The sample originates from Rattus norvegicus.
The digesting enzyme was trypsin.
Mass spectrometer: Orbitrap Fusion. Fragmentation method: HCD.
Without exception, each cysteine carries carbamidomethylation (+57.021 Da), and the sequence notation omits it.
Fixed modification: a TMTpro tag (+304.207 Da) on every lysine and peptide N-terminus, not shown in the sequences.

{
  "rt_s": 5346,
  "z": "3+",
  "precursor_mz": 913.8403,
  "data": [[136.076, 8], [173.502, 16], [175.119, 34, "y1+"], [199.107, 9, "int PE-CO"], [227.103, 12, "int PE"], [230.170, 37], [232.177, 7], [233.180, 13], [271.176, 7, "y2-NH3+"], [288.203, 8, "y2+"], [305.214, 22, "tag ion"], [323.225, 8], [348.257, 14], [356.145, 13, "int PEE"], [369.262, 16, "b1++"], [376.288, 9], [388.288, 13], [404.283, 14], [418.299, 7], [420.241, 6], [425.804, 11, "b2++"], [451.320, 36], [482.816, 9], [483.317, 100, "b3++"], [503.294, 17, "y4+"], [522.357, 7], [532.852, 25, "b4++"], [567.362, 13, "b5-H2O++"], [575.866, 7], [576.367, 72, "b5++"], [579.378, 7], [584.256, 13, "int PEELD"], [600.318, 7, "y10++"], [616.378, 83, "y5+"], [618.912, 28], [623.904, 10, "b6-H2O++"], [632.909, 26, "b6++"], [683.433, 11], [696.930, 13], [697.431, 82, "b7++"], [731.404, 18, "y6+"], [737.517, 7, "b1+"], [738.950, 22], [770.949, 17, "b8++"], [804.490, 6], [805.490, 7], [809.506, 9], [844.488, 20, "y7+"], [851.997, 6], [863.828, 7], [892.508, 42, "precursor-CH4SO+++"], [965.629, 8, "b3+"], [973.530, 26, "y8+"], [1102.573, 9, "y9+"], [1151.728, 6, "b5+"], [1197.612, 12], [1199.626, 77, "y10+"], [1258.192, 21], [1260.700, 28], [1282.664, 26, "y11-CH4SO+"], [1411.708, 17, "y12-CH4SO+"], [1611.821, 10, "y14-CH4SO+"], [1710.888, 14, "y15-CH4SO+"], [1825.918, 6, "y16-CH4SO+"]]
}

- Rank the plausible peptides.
  KLDVSIEM[+15.9949]PEELDISQLR
Confidence: 0.99
Competing matches: -